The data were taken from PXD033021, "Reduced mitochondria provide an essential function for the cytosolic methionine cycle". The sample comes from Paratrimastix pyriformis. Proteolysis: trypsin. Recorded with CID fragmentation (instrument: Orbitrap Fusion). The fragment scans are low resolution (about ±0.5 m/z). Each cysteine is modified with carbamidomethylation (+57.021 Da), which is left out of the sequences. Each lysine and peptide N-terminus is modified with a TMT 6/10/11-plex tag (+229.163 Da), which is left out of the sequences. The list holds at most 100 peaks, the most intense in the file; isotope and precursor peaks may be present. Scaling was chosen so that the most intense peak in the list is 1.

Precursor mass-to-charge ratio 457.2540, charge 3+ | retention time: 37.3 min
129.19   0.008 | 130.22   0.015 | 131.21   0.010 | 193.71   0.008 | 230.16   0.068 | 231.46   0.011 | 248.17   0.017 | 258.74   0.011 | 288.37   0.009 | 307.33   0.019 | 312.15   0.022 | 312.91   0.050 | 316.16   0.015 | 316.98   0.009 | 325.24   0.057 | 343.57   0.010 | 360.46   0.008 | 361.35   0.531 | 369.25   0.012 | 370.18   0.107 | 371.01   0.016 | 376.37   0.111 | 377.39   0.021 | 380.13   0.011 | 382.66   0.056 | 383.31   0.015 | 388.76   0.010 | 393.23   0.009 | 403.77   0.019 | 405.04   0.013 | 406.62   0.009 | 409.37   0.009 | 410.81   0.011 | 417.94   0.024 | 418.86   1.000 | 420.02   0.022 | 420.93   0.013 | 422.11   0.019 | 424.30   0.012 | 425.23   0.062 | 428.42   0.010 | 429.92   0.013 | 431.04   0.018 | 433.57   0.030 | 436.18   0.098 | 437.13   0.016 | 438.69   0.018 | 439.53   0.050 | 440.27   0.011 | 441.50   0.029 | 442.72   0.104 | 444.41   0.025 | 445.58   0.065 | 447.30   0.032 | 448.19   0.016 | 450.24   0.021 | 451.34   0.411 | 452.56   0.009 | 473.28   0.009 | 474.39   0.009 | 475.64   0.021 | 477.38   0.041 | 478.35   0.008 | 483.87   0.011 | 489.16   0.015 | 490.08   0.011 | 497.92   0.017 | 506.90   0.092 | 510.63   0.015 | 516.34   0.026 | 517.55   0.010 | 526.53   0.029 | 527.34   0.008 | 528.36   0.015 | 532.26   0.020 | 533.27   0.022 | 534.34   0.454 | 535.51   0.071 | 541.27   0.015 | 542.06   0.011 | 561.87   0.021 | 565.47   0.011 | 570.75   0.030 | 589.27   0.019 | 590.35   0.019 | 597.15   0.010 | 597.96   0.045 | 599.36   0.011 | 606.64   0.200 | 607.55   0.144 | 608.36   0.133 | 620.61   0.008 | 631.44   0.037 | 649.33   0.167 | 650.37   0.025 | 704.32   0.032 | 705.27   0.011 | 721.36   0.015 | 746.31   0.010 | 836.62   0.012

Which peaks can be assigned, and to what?
376.37 y1 +K
477.38 y2 +T
534.34 y3 +G
649.33 y4 +D
325.24 y4++
382.66 y5++ +D
606.64 b3 +RYG
361.35 b4++ +D
418.86 b5++ +D
447.30 b6++ +G
516.34 y3-H2O
631.44 y4-H2O
532.26 b2-NH3
451.34 precursor-H2O+++
377.39 y1 isotope
478.35 y2 isotope
535.51 y3 isotope
650.37 y4 isotope

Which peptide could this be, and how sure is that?
RYGDDGTK
Certainty: almost certain, 99%

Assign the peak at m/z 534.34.
m/z 534.34 is assigned as y3, that is, the last 3 residues (GTK), charge 1+.

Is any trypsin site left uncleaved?
Number missed: 1, directly after R1.

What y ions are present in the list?
y1, y2, y3, y4 and y5.

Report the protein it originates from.
Heat shock 70 kDa protein (PAPYR_5840, A0ABQ8UL59), residues 480 to 487.